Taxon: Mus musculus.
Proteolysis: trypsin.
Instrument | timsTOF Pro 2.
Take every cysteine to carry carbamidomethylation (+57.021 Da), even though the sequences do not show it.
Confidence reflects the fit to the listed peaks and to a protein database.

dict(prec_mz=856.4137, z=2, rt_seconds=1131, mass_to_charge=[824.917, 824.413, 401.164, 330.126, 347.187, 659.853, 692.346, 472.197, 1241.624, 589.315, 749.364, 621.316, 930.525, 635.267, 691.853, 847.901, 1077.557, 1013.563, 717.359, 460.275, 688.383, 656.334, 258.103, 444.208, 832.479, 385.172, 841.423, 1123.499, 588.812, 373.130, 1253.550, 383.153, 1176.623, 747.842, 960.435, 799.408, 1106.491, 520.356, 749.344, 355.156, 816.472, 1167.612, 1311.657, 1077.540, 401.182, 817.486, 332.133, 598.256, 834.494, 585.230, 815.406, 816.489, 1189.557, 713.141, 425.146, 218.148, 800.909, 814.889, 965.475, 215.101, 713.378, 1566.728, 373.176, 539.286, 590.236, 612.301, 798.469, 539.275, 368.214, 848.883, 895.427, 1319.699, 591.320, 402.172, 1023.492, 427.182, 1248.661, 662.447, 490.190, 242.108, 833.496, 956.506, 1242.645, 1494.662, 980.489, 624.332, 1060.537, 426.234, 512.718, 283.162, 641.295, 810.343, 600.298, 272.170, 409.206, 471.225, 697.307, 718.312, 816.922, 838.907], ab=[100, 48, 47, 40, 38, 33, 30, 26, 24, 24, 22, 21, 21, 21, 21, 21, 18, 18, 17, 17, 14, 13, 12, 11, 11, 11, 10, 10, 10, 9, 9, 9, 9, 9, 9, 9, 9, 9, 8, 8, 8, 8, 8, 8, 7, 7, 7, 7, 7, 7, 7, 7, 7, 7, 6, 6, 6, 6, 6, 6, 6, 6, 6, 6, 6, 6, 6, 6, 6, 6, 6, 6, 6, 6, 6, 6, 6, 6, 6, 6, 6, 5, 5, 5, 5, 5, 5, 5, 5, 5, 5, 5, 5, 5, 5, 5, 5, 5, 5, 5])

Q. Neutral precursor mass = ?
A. Neutral mass: 1710.813 Da; formula: (m/z − 1.00728) × 2.

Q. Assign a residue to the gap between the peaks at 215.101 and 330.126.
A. The gap amounts to 115.025; the matching residue is aspartate (D) at residue mass 115.027.

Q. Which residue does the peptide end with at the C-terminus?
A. Residue: lysine (K).

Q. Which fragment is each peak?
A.
mz,ion
218.148,y2
347.187,y3
460.275,y4
589.315,y5
688.383,y6
816.489,y7
930.525,y8
1077.557,y9
539.286,y9²⁺
1311.657,y11
656.334,y11²⁺
691.853,y12²⁺
749.364,y13²⁺
215.101,b2
330.126,b3
401.164,b4
472.197,b5
635.267,b6
512.718,b9²⁺
1123.499,b10
1494.662,b13
747.842,b13²⁺
798.469,y7-H2O
1013.563,y9-CH4SO
1060.537,y9-NH3
1176.623,y10-CH4SO
612.301,y10-NH3²⁺
624.332,y11-CH4SO²⁺
659.853,y12-CH4SO²⁺
717.359,y13-CH4SO²⁺
383.153,b4-H2O
960.435,b9-CH4SO
1106.491,b10-NH3
444.208,a5
824.413,prec-CH4SO²⁺
847.901,prec-NH3²⁺
425.146,int. YM[+15.9949]N

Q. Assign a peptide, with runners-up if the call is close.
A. DVDAAYM[+15.9949]NKVELEAK
Confidence: 99%

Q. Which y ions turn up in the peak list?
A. y2, y3, y4, y5, y6, y7, y8, y9, y11, y12 and y13.